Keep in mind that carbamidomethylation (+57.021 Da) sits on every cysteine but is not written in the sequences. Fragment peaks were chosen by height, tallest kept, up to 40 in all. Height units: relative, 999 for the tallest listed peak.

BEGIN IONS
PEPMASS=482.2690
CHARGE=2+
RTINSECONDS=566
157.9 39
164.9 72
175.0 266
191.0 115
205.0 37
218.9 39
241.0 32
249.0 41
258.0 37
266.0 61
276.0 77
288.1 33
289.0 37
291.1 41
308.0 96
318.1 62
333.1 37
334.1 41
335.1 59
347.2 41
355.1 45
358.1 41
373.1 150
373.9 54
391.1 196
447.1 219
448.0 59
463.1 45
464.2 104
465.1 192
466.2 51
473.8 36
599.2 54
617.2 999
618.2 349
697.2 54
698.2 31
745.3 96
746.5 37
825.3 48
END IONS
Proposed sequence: AFKPASTNK - 99%
PTMs: none
Explained intensity: 50%
Bonds covered: 3 of 8
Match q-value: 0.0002
From protein: Penicillin-binding protein activator LpoA (lpoA, P45464)
Observed mass: 962.523 Da
Fragment assignments: {"a2": 191.0, "b2": 218.9, "b3": 347.2, "y7^2": 373.1, "y8^2": 447.1, "y6-H2O": 599.2, "y6": 617.2, "y6 isotope": 618.2, "y7": 745.3}

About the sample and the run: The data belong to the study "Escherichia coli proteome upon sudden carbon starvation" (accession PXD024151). Source organism: Escherichia coli. The sample: material: cells. Cleaved with trypsin. These are CID spectra acquired on LTQ Orbitrap Elite. Fragment m/z values are accurate only to about 0.5.